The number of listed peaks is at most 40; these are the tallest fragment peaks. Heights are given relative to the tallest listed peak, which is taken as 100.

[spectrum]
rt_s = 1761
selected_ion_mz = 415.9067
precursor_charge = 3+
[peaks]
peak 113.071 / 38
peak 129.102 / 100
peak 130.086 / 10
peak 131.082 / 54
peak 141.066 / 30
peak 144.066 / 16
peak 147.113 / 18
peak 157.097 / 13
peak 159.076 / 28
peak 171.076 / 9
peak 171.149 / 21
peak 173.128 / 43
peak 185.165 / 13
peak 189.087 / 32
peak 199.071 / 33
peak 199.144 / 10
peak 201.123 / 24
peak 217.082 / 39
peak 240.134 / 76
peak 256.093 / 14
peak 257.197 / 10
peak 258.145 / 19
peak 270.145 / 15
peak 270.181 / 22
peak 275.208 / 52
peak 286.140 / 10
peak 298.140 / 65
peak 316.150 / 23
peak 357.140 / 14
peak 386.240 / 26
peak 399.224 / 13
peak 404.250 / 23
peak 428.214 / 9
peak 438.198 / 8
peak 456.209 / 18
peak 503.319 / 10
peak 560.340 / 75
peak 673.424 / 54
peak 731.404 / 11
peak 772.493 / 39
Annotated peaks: {"y1": 147.11, "y2": 275.21, "y3": 404.25, "y4": 503.32, "y5": 560.34, "y6": 673.42, "y7": 772.49, "b2": 159.08, "y1-H2O": 129.10, "y1-NH3": 130.09, "y2-H2O": 257.20, "y3-H2O": 386.24, "b2-H2O": 141.07, "b3-H2O": 256.09, "b4-H2O": 357.14, "b5-H2O": 456.21, "a2": 131.08, "int. GV": 157.10, "int. VV-CO": 171.15, "int. TV-CO": 173.13, "int. TD-CO": 189.09, "int. TD-H2O": 199.07, "int. VV": 199.14, "int. TV": 201.12, "int. TD": 217.08, "int. EK-H2O": 240.13, "int. EK": 258.15, "int. VLG": 270.18, "int. GVE": 286.14, "int. DTV-H2O": 298.14, "int. DTV": 316.15, "int. LGVE": 399.22}
First choice: GTDTVVLGVEKK 0.99
Modifications: none
Formula: C54H96N14O19
Monoisotopic mass: 1244.6976 Da
Intensity explained: 89%
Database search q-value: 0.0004
Precursor neutral mass: 1244.698 Da
Residues whose order the peaks leave open: G1-T2, D3-V5

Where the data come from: Enzymatic digestion was performed using trypsin. How were the spectra acquired? On Orbitrap Fusion, using HCD.